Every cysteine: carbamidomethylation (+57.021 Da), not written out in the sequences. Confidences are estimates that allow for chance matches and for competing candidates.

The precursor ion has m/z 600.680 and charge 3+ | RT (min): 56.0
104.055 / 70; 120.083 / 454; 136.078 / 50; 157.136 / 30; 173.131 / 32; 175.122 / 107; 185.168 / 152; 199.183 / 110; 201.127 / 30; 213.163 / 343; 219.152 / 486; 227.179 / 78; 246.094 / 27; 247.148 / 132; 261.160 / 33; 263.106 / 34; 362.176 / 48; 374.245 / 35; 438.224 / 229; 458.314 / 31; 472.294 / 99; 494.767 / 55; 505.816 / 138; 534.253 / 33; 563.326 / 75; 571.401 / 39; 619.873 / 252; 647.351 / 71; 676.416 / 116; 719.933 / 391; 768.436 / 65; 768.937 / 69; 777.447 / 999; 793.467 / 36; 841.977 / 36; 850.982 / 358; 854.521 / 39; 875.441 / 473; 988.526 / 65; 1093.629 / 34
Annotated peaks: y1 at 175.122 | y4 at 458.314 | y5 at 571.401 | y8 at 854.521 | y9++ at 505.816 | y10++ at 563.326 | y11++ at 619.873 | y12++ at 676.416 | y13++ at 719.933 | y14++ at 777.447 | y15++ at 850.982 | b2 at 247.148 | b3 at 362.176 | y14-H2O++ at 768.436 | y15-H2O++ at 841.977 | b14-H2O++ at 768.937 | a2 at 219.152 | internal SL-CO at 173.131 | internal IV-CO at 185.168 | internal LL-CO at 199.183 | internal SL at 201.127 | internal IV at 213.163 | internal LL at 227.179 | internal FD at 263.106 | Imm-F at 120.083
Best match: VFDSLLDRGPELIVAR
Estimated probability: 0.99
Not ruled out: nothing close
PTMs: none
Intensity explained: 78%
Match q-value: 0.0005
Measured neutral mass: 1799.018 Da
Residues the ladder does not order: G9-E11, I13-A15

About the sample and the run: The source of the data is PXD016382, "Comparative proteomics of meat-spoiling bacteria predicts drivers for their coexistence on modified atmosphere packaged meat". Conditions of this sample: material: bacterial cells; medium: meat simulation medium; time: exponential growth phase. Digestion was done with trypsin. Spectra were acquired by HCD fragmentation; the instrument was Q Exactive HF-X.